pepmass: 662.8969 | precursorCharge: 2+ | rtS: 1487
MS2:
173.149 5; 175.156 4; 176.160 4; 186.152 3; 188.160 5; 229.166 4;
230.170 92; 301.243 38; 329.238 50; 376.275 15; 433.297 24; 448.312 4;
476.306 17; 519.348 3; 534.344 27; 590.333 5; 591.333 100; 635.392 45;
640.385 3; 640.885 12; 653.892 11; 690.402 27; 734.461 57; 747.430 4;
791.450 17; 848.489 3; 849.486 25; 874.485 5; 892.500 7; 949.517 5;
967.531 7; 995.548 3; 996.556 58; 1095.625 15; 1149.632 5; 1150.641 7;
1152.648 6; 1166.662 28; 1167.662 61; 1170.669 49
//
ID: [TMT6plex]-VFDVTTGK[TMT6plex], firm, 99%
Intensity explained: 72%
Bond coverage: 7 of 7
Peak labels:
230.170 → whole tag
301.243 → a1
329.238 → b1
376.275 → y1
433.297 → y2
448.312 → a2
476.306 → b2
534.344 → y3
591.333 → b3
635.392 → y4
653.892 → parent-H2O^2
690.402 → b4
734.461 → y5
791.450 → b5
849.486 → y6
874.485 → b6-H2O
892.500 → b6
949.517 → b7
996.556 → y7

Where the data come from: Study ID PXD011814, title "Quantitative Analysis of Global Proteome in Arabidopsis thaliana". Sample: Arabidopsis thaliana. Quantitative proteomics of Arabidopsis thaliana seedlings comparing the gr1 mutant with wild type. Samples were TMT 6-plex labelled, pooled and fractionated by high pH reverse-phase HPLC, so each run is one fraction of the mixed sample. Conditions of this sample: material: seedling. Protease: trypsin. Instrument: Q Exactive; fragmentation: HCD.